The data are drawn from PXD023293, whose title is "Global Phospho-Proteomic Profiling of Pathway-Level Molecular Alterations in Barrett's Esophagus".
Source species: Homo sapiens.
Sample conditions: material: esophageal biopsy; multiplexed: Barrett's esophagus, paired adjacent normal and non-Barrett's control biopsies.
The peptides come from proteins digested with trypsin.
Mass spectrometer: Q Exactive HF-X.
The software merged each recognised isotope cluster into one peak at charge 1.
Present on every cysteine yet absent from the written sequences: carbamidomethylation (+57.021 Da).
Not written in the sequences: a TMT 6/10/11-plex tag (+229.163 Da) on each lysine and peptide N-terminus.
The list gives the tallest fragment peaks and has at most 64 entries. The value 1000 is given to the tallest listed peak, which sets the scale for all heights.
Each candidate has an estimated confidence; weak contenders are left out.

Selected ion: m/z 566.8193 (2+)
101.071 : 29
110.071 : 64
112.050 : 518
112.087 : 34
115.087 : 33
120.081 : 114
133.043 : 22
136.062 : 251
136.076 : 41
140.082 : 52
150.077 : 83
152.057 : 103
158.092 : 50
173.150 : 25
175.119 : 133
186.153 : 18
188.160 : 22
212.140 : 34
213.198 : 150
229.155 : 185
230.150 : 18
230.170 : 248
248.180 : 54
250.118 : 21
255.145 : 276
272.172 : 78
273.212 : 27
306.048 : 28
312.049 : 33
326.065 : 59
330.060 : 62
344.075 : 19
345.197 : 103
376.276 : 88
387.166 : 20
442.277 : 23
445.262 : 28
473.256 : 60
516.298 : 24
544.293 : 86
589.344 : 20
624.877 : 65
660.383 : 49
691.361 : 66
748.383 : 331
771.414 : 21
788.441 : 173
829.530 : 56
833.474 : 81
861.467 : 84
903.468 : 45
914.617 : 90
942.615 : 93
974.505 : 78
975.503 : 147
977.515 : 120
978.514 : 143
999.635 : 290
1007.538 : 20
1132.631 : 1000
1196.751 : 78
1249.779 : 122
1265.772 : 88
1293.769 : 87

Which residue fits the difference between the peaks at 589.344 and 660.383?
gap=71.039; residue=alanine (A); residue mass=71.037

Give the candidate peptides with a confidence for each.
1. DQAFGLPR: 0.99

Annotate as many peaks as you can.
1132.631  parent
748.383  b(5)
255.145  y(2)-17
230.170  tag ion
788.441  y(7)
175.119  y(1)
120.081  imm(F)
345.197  b(1)
544.293  b(3)
861.467  b(6)
833.474  a(6)
272.172  y(2)
691.361  b(4)
473.256  b(2)
158.092  y(1)-17
660.383  y(6)
112.087  imm(R-17)
101.071  imm(Q)
445.262  a(2)
516.298  a(3)
442.277  y(4)
771.414  y(7)-17
589.344  y(5)

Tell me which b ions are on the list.
b1, b2, b3, b4, b5 and b6.

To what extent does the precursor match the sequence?
Compared with the calculated m/z (566.8193), the error amounts to +0.1 ppm.